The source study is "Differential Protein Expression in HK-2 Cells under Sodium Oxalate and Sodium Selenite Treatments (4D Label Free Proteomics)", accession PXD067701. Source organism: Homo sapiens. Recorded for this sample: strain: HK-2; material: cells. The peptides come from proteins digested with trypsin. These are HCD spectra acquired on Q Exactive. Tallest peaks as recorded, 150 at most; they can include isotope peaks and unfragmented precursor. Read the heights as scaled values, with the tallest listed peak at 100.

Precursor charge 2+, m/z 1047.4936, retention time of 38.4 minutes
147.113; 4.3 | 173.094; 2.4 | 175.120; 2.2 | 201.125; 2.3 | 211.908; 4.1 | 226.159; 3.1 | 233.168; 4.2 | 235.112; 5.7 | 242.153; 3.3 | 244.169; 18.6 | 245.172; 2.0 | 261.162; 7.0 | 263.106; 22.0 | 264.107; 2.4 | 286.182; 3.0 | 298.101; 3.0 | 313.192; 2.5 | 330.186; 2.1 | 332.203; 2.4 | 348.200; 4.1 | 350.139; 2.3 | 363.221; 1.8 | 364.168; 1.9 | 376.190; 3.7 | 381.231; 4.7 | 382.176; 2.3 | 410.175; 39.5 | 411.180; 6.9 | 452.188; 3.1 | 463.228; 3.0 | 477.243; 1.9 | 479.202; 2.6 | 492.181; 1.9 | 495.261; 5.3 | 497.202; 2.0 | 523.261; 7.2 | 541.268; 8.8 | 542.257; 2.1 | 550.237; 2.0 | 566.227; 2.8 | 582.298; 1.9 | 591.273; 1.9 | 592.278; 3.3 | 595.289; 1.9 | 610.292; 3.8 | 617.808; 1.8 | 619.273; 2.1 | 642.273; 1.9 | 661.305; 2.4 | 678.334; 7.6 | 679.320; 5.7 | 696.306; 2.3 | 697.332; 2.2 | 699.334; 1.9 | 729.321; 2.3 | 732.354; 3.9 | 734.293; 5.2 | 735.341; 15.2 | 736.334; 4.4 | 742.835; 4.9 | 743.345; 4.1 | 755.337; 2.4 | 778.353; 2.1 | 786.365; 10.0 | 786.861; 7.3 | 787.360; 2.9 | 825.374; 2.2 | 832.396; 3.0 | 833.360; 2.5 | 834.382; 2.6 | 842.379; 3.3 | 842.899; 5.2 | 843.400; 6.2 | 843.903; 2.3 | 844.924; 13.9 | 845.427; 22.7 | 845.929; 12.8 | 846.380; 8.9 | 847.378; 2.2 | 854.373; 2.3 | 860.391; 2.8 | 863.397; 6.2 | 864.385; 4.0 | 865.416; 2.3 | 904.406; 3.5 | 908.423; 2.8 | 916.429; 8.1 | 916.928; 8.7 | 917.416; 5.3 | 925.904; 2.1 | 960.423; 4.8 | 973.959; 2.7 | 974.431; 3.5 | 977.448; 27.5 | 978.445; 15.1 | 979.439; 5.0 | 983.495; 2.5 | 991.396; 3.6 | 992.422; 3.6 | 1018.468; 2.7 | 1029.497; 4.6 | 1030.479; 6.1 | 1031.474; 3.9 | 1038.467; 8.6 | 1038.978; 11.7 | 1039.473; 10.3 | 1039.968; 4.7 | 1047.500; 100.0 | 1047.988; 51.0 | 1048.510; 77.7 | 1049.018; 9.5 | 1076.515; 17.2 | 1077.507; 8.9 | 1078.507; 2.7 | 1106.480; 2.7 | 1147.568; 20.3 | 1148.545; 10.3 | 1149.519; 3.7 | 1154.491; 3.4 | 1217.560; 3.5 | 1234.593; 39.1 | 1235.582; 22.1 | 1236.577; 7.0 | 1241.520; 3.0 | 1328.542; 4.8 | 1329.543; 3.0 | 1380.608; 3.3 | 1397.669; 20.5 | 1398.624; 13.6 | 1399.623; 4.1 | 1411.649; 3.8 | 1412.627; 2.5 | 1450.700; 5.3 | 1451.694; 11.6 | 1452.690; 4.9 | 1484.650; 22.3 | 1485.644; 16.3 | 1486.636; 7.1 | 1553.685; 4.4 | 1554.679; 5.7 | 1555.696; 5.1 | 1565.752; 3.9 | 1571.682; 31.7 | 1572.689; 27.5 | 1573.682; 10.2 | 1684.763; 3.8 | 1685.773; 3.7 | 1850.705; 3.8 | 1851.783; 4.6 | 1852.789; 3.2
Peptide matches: {"FDFLSSYSAVNQGHC(+57.02)HPK": "99%"}
Formula: C93H132N26O28S | Theoretical neutral mass: 2092.9425 Da | Error: +14.4 ppm | Bonds covered: 16 of 17 | Source protein: Ornithine aminotransferase, mitochondrial (OAT, P04181) | Protein positions: 79-96 | Measured neutral mass: 2092.973 Da | Order not shown by the fragments: G13-H14
Fragment annotation:
y(1)	147.113
y(2)	244.169
y(3)	381.231
y(4)	541.268
y(6)	735.341
y(7)	863.397
y(8)	977.448
y(9)	1076.515
y(10)	1147.568
y(11)	1234.593
y(11)²⁺	617.808
y(12)	1397.669
y(12)²⁺	699.334
y(13)	1484.650
y(13)²⁺	742.835
y(14)	1571.682
y(14)²⁺	786.365
y(15)	1684.763
y(15)²⁺	842.899
y(16)²⁺	916.429
y(17)²⁺	973.959
b(2)	263.106
b(3)	410.175
b(4)	523.261
b(5)	610.292
b(6)	697.332
b(7)	860.391
b(9)	1018.468
b(14)	1553.685
b(16)²⁺	925.904
b(17)²⁺	974.431
y(2)-H2O	226.159
y(5)-NH3	661.305
y(7)-NH3	846.380
y(8)-NH3	960.423
y(11)-NH3	1217.560
y(12)-NH3	1380.608
y(14)-NH3	1554.679
y(15)-NH3²⁺	834.382
b(5)-H2O	592.278
b(6)-H2O	679.320
b(7)-H2O	842.379
b(13)-H2O	1398.624
a(2)	235.112
a(3)	382.176
a(4)	495.261
a(5)	582.298
a(7)	832.396
precursor-H2O²⁺	1038.467
LS internal	201.125
FL-CO internal	233.168
FL internal	261.162
HC(+57.02) internal	298.101
DFL internal	376.190
GHC(+57.02)H internal	492.181
y(2) 13C	245.172
b(2) 13C	264.107
b(3) 13C	411.180
y(14)²⁺ 13C	786.861
y(14)²⁺ 13C2	787.360
y(15)²⁺ 13C	843.400
y(15)²⁺ 13C2	843.903
y(7)-NH3 13C	847.378
y(16)²⁺ 13C	916.928
y(8) 13C	978.445
precursor-H2O²⁺ 13C	1038.978
precursor-H2O²⁺ 13C2	1039.473
precursor-H2O²⁺ 13C3	1039.968
b(13)-H2O 13C	1399.623
y(13) 13C	1485.644
y(13) 13C2	1486.636
y(14)-NH3 13C	1555.696
y(14) 13C	1572.689
y(14) 13C2	1573.682
y(15) 13C	1685.773